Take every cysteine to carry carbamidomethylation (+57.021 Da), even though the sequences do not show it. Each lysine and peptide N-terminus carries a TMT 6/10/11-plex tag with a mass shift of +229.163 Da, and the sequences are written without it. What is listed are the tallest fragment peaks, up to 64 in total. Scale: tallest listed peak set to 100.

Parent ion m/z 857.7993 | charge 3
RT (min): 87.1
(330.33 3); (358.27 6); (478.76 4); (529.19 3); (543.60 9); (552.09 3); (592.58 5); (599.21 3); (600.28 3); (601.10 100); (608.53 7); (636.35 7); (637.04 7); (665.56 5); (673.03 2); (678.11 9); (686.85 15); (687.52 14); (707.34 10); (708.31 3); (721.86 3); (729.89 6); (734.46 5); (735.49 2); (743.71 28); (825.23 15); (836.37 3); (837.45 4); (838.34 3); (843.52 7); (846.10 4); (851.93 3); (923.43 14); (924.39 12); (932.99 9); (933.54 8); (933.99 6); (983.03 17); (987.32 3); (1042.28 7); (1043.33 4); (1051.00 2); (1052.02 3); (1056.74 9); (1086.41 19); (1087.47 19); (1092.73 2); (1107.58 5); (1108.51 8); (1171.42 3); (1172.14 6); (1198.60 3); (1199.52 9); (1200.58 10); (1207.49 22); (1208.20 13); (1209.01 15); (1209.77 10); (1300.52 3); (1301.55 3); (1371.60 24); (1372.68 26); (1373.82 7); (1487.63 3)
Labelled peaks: b1 = 358.27 | b4 2+ = 478.76 | y9 2+ or b5 2+ = 543.60 | b3 = 599.21 | y10 2+ = 600.28 | b6 2+ = 601.10 | b7 2+ = 636.35 | b8 2+ or y12 2+ = 686.85 | y6 = 707.34 | y6 isotope = 708.31 | y13 2+ or b9 2+ = 743.71 | b10 2+ = 825.23 | y7 = 836.37 | y8 = 923.43 | b12 2+ = 932.99 | b13 2+ = 983.03 | y16 2+ = 1051.00 | y9 = 1086.41 | y17 2+ = 1107.58 | y10 = 1199.52 | b6 = 1200.58 | y11 = 1300.52 | y11 isotope = 1301.55 | y12 = 1371.60 | b8 = 1372.68 | b8 isotope = 1373.82
Peptide matches:
  QLQKEDATIYSEVFATNR: 99%
Modified residues: only the fixed ones; Chemical formula: C108[13C]8H185N27[15N]2O36; Intensity explained: 58%; Bonds covered: 12 of 17; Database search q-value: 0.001

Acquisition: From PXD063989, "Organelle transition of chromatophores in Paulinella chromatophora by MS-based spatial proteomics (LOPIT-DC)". The sample comes from Paulinella chromatophora. Sample details: material: cells; channels: 10 differential centrifugation fractions plus whole cell lysate. Peptides were produced with trypsin as the protease. The peptide ions were fragmented by CID; the mass spectrometer was Orbitrap Fusion Lumos. The fragment scans are low resolution (about ±0.5 m/z).